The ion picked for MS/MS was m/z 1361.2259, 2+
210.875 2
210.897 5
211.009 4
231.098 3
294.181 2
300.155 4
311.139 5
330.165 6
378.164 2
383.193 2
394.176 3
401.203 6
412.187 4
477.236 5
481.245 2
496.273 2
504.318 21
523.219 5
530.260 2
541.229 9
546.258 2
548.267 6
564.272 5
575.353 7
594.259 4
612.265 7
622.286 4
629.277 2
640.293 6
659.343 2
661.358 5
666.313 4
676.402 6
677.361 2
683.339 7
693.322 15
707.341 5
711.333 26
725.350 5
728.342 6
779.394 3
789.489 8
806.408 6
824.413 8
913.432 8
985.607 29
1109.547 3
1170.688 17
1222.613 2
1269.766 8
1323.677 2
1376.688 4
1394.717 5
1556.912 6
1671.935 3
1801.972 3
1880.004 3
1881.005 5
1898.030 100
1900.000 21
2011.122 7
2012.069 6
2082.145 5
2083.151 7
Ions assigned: [(1898.030, "y18"), (985.607, "y9"), (711.333, "b6"), (504.318, "y4"), (1170.688, "y11"), (693.322, "b6-H2O"), (541.229, "b4"), (1269.766, "y12"), (824.413, "b7"), (789.489, "y7"), (575.353, "y5"), (683.339, "a6"), (2083.151, "y20 iso1"), (2011.122, "y19"), (330.165, "internal TEV"), (640.293, "b5"), (401.203, "internal TEVA"), (676.402, "y6"), (806.408, "b7-H2O"), (1556.912, "y15"), (311.139, "b2"), (477.236, "internal FTEV"), (1881.005, "y18-NH3"), (523.219, "b4-H2O"), (2082.145, "y20"), (622.286, "b5-H2O"), (300.155, "internal EVA"), (412.187, "b3"), (1671.935, "y16"), (1880.004, "y18-H2O"), (394.176, "b3-H2O"), (231.098, "internal TE"), (294.181, "y2"), (378.164, "internal FTE"), (629.277, "internal PEDSSL")]
Suggested sequence: YFTEVAIPEDSSLVGQPVLTAPIFK (0.99)
Modifications: none | Chemical formula: C128H197N27O38 | Precursor mass error: +2.2 ppm | Intensity explained: 74% | Cleavages seen: 16 of 24 | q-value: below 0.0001 | Organism: Paracoccus denitrificans | Order not fixed by the main ion series: Y1-F2, P8-E9, S11-L13, G15-Q16, P17-V18, P22-I23, F24-K25

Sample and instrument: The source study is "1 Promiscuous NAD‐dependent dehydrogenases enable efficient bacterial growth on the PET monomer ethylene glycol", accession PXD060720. The sample was sourced from Paracoccus denitrificans SD1. Recorded for this sample: material: cells. Digestion enzyme: trypsin. These are HCD spectra acquired on Orbitrap Exploris 480.